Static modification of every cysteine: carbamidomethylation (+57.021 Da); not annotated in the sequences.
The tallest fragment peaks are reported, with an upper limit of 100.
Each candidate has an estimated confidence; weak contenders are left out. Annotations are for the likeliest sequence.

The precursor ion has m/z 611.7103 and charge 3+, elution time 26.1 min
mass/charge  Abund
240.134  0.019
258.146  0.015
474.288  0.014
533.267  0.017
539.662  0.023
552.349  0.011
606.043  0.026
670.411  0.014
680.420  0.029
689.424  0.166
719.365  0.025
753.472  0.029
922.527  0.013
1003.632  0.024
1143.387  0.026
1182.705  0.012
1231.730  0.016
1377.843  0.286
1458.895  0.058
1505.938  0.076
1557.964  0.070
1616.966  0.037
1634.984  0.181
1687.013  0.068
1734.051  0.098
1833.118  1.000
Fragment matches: y2-H2O+ = 258.15, y4+ = 474.29, y6+ = 670.41, b12++ = 680.42, y12++ = 689.42, y13++ = 753.47, y12+ = 1377.84, b13+ = 1458.90, y13+ = 1505.94, b14+ = 1557.96, y14-H2O+ = 1616.97, y14+ = 1634.98, b15+ = 1687.01, y15+ = 1734.05, precursor+ = 1833.12
Call: VVEKPVIIERPVVVEK
Certainty: 99%
Modified residues: none | Mass error: -2.4 ppm | Share of listed intensity explained: 91% | Bonds covered: 9 of 15 | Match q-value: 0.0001 | Taxon: Caulobacter vibrioides | Measured neutral mass: 1832.109 Da | Stretches of unproven order: P5-R10, P11-V12

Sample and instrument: Organism of origin: Caulobacter vibrioides NA1000. Sample details: strain: NA1000; medium: PYE. Enzyme: trypsin. Tandem mass spectra were obtained on timsTOF Pro.